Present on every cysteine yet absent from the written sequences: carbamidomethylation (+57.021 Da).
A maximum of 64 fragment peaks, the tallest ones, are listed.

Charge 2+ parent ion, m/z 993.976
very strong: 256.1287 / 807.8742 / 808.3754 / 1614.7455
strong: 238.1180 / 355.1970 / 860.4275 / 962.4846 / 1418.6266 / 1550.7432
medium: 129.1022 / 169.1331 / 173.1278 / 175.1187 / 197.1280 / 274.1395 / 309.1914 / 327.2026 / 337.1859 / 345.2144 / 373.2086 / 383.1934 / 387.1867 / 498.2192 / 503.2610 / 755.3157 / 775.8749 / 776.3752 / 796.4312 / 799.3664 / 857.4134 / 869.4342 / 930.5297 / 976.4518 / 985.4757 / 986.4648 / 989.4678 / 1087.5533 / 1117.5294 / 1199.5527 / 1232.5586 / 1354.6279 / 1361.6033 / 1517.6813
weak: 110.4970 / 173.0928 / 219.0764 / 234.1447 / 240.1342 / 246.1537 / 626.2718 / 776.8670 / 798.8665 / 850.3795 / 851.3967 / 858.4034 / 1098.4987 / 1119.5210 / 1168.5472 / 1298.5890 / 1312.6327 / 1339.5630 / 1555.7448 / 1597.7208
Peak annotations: internal-VP-CO 169.1331, b2 173.0928, y1 175.1187, internal-VP 197.1280, y2 246.1537, b3-H2O 256.1287, b3 274.1395, a4 345.2144, b4-H2O 355.1970, b4 373.2086, internal-PVGE 383.1934, internal-PVGED 498.2192, y4 503.2610, y14-CH4SO^2 775.8749, y14-CH4SO^2 iso1 776.3752, y7-CH4SO 796.4312, y14-H2O^2 798.8665, y14-NH3^2 799.3664, y14^2 807.8742, y14^2 iso1 808.3754, y15^2 857.4134, y7 860.4275, precursor-NH3^2 985.4757, y8 989.4678, y9 1117.5294, y10 1232.5586, y12-CH4SO 1354.6279, y11 1361.6033, y12 1418.6266, y13 1517.6813, y14-CH4SO 1550.7432, y14-NH3 1597.7208, y14 1614.7455
Ranking:
- ATTVPVGEDQEPM(ox)LEQAR | very strong, 99%
Calculated monoisotopic mass: 1985.9364 Da; Neutral mass: 1985.937 Da

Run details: Digestion was done with trypsin. Acquired on Orbitrap Exploris 480 with HCD.